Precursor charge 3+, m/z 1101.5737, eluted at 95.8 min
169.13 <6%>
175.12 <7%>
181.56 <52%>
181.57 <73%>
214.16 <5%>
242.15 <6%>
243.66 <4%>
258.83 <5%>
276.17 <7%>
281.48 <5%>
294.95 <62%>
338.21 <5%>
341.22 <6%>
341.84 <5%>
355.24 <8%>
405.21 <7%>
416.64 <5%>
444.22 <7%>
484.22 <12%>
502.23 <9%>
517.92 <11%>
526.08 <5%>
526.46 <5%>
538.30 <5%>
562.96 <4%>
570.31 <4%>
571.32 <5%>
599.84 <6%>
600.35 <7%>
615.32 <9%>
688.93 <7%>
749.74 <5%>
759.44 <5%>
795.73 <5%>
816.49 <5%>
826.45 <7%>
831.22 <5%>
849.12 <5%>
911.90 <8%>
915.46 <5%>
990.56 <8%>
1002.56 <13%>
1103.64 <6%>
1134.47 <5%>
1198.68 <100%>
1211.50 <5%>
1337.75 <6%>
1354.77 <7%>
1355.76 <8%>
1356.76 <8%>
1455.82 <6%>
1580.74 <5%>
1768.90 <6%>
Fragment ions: 175.12 -> y1, 276.17 -> y2, 341.22 -> VQL internal, 355.24 -> AK[Acetyl]I internal, 405.21 -> y3, 484.22 -> b4-18, 502.23 -> b4, 599.84 -> y11^2, 600.35 -> y11^2 13C, 615.32 -> b5, 759.44 -> y6, 1002.56 -> y9, 1198.68 -> y11, 1337.75 -> y13-17, 1354.77 -> y13, 1455.82 -> y14
Sequence: EMAK[Acetyl]IVNDTIAQFQSETGVPVGSVQLIETR, probable or [Acetyl]-EMAKIVNDTIAQFQSETGVPVGSVQLIETR, unlikely
Modified residues: acetylation on K4 | Molecular formula: C143H236N38O49S | Intensity explained: 36% | Backbone bonds with an ion: 10 of 29 | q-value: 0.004 | Protein's organism: Saccharomyces cerevisiae | Precursor neutral mass: 3301.699 Da | Residues whose order the peaks leave open: E1-K4, V6-E16, G18-V19, P20-V21, G22-V24, Q25-I27

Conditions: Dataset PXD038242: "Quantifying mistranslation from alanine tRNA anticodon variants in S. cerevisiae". This sample is of Saccharomyces cerevisiae origin. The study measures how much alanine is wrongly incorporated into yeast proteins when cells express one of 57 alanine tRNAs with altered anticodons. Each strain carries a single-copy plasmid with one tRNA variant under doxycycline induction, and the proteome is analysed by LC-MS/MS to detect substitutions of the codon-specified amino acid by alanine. The sample: material: cells; medium: medium lacking leucine and uracil. Cleaved with trypsin. The instrument was Orbitrap Eclipse, and the fragmentation method was HCD.